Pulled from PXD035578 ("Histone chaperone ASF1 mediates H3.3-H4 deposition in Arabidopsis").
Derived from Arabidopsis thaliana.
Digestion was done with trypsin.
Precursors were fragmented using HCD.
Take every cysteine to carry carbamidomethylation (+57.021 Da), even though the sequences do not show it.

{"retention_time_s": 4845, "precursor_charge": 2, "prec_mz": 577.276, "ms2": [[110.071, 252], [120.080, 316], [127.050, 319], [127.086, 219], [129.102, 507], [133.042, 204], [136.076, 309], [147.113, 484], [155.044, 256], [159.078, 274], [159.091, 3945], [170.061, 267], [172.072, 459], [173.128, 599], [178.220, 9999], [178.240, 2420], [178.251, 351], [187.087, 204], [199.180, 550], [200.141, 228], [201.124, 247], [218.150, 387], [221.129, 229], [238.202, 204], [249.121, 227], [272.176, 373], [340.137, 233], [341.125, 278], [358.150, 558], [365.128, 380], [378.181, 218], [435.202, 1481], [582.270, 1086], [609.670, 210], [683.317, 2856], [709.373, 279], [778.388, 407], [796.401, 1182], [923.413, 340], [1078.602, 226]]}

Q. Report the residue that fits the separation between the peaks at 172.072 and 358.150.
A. Gap: 186.078 | Match: tryptophan (W) | Residue mass: 186.079

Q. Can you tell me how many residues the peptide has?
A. Residues: 10.

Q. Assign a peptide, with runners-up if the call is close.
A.
  GNWLTFGCAK [almost certain]

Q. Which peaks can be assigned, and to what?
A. 120.08: immonium F, 129.10: y1-H2O, 133.04: immonium C(cam), 147.11: y1, 155.04: b2-NH3, 159.09: immonium W, 172.07: b2, 200.14: y2-H2O, 201.12: y2-NH3, 218.15: y2, 221.13: int TF-CO, 249.12: int TF, 340.14: b3-H2O, 341.13: b3-NH3, 358.15: b3, 365.13: int FGC, 378.18: y3, 435.20: y4, 582.27: y5, 683.32: y6, 778.39: y7-H2O, 796.40: y7